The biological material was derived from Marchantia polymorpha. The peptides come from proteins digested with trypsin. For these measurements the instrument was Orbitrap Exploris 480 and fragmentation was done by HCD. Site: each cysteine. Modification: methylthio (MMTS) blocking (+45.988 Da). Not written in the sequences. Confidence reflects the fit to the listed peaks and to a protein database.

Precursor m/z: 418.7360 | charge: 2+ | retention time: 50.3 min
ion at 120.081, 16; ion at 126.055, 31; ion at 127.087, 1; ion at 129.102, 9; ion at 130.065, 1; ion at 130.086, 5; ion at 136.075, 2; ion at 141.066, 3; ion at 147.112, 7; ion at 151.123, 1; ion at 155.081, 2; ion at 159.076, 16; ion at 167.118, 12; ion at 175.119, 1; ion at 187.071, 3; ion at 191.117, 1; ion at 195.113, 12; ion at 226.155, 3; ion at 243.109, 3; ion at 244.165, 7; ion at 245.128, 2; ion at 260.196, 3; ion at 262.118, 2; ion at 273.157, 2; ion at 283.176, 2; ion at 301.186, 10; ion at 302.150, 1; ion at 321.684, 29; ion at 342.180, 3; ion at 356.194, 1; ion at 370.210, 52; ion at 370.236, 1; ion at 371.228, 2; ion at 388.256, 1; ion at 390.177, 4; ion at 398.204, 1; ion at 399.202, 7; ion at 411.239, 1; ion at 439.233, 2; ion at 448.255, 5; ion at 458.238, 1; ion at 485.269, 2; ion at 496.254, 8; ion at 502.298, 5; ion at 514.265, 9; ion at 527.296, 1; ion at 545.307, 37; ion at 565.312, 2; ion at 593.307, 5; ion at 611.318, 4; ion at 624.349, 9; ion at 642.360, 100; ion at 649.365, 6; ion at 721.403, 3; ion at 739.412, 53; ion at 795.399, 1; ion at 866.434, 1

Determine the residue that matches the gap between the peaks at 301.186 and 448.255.
The distance between the peaks is 147.069, which fits the residue mass of phenylalanine (F), 147.068.

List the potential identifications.
PPPPFGPK (near certain)

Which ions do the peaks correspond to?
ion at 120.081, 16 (F immonium); ion at 126.055, 31 (unassigned); ion at 127.087, 1 (int(GP-CO)); ion at 129.102, 9 (y1-H2O); ion at 130.065, 1 (unassigned); ion at 130.086, 5 (y1-NH3); ion at 136.075, 2 (unassigned); ion at 141.066, 3 (unassigned); ion at 147.112, 7 (y1); ion at 151.123, 1 (unassigned); ion at 155.081, 2 (int(GP)); ion at 159.076, 16 (unassigned); ion at 167.118, 12 (a2); ion at 175.119, 1 (unassigned); ion at 187.071, 3 (unassigned); ion at 191.117, 1 (unassigned); ion at 195.113, 12 (b2); ion at 226.155, 3 (y2-H2O); ion at 243.109, 3 (unassigned); ion at 244.165, 7 (y2); ion at 245.128, 2 (int(PF)); ion at 260.196, 3 (unassigned); ion at 262.118, 2 (unassigned); ion at 273.157, 2 (y5++); ion at 283.176, 2 (y3-H2O); ion at 301.186, 10 (y3); ion at 302.150, 1 (int(PFG)); ion at 321.684, 29 (y6++); ion at 342.180, 3 (int(PPF)); ion at 356.194, 1 (unassigned); ion at 370.210, 52 (y7++); ion at 370.236, 1 (unassigned); ion at 371.228, 2 (unassigned); ion at 388.256, 1 (unassigned); ion at 390.177, 4 (unassigned); ion at 398.204, 1 (unassigned); ion at 399.202, 7 (int(PPFG)); ion at 411.239, 1 (unassigned); ion at 439.233, 2 (int(PPPF)); ion at 448.255, 5 (y4); ion at 458.238, 1 (unassigned); ion at 485.269, 2 (unassigned); ion at 496.254, 8 (int(PPPFG)); ion at 502.298, 5 (unassigned); ion at 514.265, 9 (unassigned); ion at 527.296, 1 (unassigned); ion at 545.307, 37 (y5); ion at 565.312, 2 (a6); ion at 593.307, 5 (b6); ion at 611.318, 4 (unassigned); ion at 624.349, 9 (unassigned); ion at 642.360, 100 (y6); ion at 649.365, 6 (unassigned); ion at 721.403, 3 (unassigned); ion at 739.412, 53 (y7); ion at 795.399, 1 (unassigned); ion at 866.434, 1 (unassigned)

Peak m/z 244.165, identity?
m/z 244.165 = y2; the last 2 residues (PK), charge 1+.